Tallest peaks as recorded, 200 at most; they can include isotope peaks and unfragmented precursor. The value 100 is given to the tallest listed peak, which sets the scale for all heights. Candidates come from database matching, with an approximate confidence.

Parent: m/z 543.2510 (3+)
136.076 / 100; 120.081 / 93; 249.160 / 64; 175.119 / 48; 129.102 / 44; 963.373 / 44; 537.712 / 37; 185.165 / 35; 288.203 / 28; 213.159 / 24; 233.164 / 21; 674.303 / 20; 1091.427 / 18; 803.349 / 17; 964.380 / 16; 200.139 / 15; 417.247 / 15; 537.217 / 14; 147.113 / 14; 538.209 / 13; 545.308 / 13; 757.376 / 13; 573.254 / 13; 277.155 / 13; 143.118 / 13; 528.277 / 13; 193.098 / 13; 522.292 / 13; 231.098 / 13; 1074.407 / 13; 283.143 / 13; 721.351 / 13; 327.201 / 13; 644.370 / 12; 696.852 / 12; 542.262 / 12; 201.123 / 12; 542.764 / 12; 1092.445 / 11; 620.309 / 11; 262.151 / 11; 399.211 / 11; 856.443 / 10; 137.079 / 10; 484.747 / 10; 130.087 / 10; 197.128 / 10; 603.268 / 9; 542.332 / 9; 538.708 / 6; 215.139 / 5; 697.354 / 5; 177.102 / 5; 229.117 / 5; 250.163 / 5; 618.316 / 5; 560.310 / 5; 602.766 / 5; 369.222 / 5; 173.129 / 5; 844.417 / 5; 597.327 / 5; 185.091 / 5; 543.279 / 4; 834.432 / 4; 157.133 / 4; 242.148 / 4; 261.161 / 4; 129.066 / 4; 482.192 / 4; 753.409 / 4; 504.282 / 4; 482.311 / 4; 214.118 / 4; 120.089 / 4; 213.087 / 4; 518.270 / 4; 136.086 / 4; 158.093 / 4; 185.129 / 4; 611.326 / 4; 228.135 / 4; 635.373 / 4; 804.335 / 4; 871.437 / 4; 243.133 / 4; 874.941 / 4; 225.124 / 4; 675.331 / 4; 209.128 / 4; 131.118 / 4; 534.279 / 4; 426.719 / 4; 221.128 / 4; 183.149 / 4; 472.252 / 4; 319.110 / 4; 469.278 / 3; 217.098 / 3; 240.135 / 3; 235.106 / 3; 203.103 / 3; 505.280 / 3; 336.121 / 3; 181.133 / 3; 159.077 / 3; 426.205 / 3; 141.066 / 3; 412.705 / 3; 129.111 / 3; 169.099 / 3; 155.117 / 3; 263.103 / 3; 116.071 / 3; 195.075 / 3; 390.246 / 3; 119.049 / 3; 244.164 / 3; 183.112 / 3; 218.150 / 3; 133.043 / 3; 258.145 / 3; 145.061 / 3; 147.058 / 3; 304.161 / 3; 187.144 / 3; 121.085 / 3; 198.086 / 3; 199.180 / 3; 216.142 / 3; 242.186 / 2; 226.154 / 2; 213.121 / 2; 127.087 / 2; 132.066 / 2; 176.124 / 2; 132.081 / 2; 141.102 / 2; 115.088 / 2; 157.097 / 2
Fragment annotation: 120.081 (imm F); 121.085 (imm F isotope); 133.043 (imm C(cam)); 136.076 (imm Y); 137.079 (imm Y isotope); 158.093 (y1-NH3); 175.119 (y1); 176.124 (y1 isotope); 203.103 (internal ET-CO); 213.087 (internal ET-H2O); 231.098 (internal ET); 233.164 (internal FL-CO); 242.148 (internal LQ); 249.160 (a2); 250.163 (a2 isotope); 261.161 (internal FL); 262.151 (y2); 277.155 (b2); 399.211 (y3); 482.192 (y7++); 537.217 (y8-H2O++); 537.712 (y8-NH3++); 538.209 (y8-NH3++ isotope); 538.708 (y8-NH3++ 2nd isotope); 573.254 (y4); 602.766 (y9++); 674.303 (y5); 803.349 (y6); 963.373 (y7); 964.380 (y7 isotope); 1074.407 (y8-NH3); 1091.427 (y8)
First choice: LYFLQC[+57.0215]ETC[+71.0371]HSR (prob. 90%)
Modifications: carbamidomethylation on C6 and propionamide on C9 | Calculated monoisotopic mass: 1626.7283 Da | Precursor mass error: +1.8 ppm | Matched intensity: 47% | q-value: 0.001 | From protein: Eukaryotic translation initiation factor 2 subunit 2 (EIF2S2, P20042) | Residues: 297-308 | Stretches of unproven order: L1-Y2

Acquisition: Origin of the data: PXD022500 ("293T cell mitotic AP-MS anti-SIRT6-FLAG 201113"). The material is from Homo sapiens. The study asks how SIRT6 and the anaphase-promoting complex (APC/C) regulate each other during mitosis. HEK293T cells stably expressing FLAG-tagged SIRT6 or an empty vector were arrested in mitosis with paclitaxel, and anti-FLAG immunoprecipitates were analysed by affinity purification mass spectrometry to find SIRT6 interaction partners. Paclitaxel-arrested 293T cells lysed, anti-FLAG immunoprecipitation, SDS-PAGE, in-gel tryptic digestion; nano-LC C18 120 min gradient, Q Exactive HF-X DDA, ion trap CID MS/MS; Sequest HT/Proteome Discoverer and SAINT scoring. Proteolysis: trypsin. Which fragmentation method? HCD.